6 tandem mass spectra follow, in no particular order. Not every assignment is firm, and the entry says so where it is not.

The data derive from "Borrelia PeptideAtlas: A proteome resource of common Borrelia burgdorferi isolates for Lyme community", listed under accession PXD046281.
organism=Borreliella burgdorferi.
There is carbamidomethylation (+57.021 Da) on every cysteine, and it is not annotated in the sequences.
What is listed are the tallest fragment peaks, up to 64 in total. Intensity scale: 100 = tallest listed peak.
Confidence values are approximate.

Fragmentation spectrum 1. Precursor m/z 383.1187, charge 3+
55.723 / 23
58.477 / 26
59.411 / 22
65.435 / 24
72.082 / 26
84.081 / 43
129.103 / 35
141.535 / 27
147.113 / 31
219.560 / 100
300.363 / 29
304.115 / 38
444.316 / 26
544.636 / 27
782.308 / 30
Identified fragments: no ion series assigned
Best hit: no reliable match

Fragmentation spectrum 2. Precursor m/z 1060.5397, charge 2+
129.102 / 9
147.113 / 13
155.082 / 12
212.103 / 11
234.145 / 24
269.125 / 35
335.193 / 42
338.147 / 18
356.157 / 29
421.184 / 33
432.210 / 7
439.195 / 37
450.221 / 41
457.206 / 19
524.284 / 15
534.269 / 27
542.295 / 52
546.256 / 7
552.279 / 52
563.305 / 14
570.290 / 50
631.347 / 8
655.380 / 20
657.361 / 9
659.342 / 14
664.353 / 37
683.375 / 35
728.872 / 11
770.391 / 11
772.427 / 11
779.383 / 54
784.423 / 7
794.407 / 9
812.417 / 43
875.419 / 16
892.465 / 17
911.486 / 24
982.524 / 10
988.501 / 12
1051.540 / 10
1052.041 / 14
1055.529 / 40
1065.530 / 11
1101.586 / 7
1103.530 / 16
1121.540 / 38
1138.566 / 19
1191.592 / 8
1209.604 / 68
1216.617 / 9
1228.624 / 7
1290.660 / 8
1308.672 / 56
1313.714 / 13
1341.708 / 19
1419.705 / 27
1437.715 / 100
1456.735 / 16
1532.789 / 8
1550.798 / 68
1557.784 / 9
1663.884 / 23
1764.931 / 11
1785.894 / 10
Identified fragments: no ion series assigned
Best hit: unknown

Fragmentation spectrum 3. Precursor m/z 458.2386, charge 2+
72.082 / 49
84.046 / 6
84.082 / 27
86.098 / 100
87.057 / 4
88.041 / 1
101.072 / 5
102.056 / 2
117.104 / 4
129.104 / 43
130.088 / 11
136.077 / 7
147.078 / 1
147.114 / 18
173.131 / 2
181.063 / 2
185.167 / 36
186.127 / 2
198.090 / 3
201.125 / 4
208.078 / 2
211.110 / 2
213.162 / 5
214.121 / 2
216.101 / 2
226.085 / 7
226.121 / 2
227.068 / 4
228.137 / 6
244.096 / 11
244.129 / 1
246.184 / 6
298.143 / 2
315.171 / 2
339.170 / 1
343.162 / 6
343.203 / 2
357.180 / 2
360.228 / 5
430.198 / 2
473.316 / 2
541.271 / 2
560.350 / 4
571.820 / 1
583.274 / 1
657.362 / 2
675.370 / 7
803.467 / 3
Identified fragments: no ion series assigned
Best hit: none found

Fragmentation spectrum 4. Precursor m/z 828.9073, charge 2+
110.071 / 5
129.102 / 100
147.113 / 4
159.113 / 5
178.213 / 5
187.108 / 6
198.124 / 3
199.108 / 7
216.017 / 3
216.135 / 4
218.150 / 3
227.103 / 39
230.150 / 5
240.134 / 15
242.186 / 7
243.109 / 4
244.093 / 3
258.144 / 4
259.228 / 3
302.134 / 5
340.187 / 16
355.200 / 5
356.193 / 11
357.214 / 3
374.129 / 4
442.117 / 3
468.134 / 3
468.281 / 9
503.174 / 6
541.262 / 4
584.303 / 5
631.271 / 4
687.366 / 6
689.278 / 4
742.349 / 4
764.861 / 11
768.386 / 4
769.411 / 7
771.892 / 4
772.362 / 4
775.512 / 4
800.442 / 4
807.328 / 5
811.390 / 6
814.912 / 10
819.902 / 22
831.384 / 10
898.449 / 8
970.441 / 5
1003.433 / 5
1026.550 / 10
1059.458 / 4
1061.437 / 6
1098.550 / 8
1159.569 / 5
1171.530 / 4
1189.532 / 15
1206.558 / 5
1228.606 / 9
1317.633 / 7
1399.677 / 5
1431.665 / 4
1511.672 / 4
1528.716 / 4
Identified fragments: no ion series assigned
Best hit: unidentified

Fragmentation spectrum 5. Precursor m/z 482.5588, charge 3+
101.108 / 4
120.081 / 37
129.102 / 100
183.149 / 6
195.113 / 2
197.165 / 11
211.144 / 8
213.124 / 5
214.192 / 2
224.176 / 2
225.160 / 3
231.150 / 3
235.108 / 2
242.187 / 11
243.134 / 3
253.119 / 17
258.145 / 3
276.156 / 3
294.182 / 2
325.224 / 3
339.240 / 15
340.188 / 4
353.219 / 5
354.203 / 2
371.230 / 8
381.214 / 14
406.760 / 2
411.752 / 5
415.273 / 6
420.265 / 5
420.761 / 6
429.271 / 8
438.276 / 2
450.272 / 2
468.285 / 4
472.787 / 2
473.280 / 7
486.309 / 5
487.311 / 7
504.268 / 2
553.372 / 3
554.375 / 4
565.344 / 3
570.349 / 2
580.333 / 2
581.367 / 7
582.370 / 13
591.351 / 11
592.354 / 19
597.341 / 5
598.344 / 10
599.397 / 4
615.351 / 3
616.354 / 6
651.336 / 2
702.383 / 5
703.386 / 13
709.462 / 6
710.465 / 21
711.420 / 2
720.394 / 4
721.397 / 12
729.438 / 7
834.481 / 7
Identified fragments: no ion series assigned
Best hit: unknown

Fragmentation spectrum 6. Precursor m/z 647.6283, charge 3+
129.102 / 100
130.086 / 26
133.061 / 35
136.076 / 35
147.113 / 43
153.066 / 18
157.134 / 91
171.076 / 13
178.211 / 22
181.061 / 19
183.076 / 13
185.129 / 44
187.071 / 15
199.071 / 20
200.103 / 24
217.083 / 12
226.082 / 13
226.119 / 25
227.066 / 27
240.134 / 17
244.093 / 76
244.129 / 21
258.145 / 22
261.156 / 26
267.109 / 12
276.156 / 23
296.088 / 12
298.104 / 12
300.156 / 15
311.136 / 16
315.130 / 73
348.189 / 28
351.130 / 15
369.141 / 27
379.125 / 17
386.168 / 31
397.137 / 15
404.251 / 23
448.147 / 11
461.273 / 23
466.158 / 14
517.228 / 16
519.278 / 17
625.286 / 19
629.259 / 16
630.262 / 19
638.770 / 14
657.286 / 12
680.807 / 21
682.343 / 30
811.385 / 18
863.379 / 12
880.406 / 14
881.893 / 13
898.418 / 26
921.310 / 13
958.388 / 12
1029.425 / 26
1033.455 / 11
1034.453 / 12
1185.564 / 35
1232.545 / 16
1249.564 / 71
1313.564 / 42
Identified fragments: no ion series assigned
Best hit: no confident match